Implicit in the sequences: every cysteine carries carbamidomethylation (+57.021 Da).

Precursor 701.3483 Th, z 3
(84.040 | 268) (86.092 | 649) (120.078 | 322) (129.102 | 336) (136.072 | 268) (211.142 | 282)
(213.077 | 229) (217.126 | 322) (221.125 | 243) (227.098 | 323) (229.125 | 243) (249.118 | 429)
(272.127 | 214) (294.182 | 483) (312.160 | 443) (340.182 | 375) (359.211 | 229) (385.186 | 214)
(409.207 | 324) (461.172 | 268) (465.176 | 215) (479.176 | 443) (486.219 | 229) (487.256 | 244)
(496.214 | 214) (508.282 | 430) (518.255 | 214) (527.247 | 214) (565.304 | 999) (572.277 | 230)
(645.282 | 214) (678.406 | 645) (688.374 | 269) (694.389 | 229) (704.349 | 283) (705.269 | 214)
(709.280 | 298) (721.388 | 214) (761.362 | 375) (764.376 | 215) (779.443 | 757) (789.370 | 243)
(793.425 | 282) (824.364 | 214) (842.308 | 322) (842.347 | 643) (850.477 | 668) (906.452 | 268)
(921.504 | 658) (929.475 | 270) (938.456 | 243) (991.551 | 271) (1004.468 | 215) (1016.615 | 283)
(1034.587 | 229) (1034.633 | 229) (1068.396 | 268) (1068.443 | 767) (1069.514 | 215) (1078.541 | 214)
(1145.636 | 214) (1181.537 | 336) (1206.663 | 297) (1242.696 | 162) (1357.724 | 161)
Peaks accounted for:
120.078,Imm-F
129.102,y1-H2O
221.125,a2
272.127,int(GVD)
294.182,y2
409.207,y3
461.172,b4-H2O
479.176,b4
508.282,y4
565.304,y5
709.280,b6-H2O
779.443,y7
842.308,b7
850.477,y8
921.504,y9
1034.587,y10
1068.396,b9
1145.636,y11-H2O
1242.696,y12-H2O
1357.724,y13-H2O
Top hit: FTDDTFDPELAATIGVDFK, almost certain
Modifications: none; Theoretical neutral mass: 2100.9892 Da; Mass error: +16.1 ppm; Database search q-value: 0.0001; Measured neutral mass: 2101.023 Da; Order not shown by the fragments: F1-D4, T5-D7, P8-E9, T13-I14, F18-K19

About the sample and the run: Biological source: Homo sapiens. Sample conditions: strain: 414C2 induced pluripotent stem cell line; material: cells. Digestion protease: trypsin. Acquisition instrument: TripleTOF 5600.